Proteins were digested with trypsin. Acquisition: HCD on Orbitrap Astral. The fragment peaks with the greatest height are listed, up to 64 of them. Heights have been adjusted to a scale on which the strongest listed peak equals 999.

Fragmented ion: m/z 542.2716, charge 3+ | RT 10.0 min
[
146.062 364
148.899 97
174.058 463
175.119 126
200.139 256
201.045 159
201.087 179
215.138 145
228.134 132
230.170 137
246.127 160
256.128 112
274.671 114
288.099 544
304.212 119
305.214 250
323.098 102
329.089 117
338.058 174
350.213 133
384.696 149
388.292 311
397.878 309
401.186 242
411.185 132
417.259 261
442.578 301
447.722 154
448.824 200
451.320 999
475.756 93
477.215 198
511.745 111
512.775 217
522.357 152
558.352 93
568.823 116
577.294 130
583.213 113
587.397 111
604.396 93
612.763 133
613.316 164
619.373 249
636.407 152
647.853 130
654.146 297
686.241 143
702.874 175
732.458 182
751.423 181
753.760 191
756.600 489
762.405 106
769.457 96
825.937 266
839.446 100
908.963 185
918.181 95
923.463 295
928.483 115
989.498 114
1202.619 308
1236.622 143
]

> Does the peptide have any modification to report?
Yes - acetylation on the N-terminus, carbamidomethylation on C7 and a TMTpro tag on K11.

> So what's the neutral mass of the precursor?
1623.793 Da, obtained as 3 × (m/z − 1.00728).

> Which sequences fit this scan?
1. (ac)-MNLAEIC(cam)DNAK(tmtpro) [0.99]

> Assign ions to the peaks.
451.320 -> y1, 522.357 -> y2, 636.407 -> y3, 751.423 -> y4, 512.775 -> y6^2, 577.294 -> y7^2, 174.058 -> b1, 288.099 -> b2, 401.186 -> b3, 619.373 -> y3-NH3, 447.722 -> y5-NH3^2, 146.062 -> a1, 305.214 -> tag ion

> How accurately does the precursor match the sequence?
The calculated m/z is 542.2713, so the error is +0.5 ppm.

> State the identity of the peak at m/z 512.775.
The ion at m/z 512.775 is y6^2, corresponding to the last 6 residues (ICDNAK), charge 2+.